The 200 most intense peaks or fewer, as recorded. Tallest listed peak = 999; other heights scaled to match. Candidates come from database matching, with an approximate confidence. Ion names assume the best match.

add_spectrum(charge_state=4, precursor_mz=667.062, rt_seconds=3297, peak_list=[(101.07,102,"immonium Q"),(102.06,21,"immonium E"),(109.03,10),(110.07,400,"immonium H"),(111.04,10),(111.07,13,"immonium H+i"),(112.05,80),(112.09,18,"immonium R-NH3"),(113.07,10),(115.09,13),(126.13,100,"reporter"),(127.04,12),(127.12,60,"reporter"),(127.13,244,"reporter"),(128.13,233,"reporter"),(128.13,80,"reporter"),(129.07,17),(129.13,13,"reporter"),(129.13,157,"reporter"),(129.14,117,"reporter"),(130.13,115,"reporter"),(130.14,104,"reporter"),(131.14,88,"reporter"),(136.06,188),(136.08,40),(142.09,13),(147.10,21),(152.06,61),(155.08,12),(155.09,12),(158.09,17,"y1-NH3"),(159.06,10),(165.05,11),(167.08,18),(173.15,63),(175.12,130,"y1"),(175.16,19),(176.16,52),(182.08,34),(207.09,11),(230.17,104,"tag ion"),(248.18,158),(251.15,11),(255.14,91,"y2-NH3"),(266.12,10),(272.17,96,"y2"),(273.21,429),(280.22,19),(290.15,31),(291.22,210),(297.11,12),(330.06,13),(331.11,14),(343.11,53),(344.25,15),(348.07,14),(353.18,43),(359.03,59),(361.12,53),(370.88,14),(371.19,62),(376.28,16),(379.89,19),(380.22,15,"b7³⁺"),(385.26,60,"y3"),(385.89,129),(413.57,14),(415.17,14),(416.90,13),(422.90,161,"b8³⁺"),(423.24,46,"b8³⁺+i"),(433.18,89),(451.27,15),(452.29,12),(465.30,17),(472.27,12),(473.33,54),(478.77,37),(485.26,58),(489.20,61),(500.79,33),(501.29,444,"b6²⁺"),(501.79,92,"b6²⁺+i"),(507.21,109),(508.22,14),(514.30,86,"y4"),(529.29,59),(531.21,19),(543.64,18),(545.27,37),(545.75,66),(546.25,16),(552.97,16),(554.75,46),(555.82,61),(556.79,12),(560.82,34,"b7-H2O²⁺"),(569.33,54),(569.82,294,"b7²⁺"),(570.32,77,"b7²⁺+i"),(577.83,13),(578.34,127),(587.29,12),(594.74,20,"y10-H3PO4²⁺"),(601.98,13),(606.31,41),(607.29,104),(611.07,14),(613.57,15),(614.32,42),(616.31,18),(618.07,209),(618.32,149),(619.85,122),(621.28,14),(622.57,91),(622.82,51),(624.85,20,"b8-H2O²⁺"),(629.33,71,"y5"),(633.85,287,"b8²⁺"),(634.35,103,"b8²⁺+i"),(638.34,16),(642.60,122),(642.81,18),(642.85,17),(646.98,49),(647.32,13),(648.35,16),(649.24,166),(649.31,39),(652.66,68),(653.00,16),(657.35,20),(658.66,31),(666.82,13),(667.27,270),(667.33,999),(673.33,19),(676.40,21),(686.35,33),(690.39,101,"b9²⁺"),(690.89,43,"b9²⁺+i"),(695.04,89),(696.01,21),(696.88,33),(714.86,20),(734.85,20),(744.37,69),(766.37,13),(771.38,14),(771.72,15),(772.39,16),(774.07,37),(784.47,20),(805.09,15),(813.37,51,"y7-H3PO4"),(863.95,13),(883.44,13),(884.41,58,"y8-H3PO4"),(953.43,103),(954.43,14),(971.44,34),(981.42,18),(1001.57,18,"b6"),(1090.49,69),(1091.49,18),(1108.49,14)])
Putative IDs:
1. [+229.1629]-K[+229.1629]QGGGDHQIHS[+79.9663]AS[+79.9663]DDEIPR - 99%
Molecular formula: C99[13C]8H173N31[15N]2O42P2
Cleavages seen: 9 of 18
Measured neutral mass: 2664.219 Da

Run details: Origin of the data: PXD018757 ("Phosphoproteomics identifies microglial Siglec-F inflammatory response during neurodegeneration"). Sample source (organism): Mus musculus. Experimental condition: method: TMT labelled, phosphopeptide enrichment, LC-MS/MS. The sample was digested using trypsin. Fragmentation was carried out by HCD.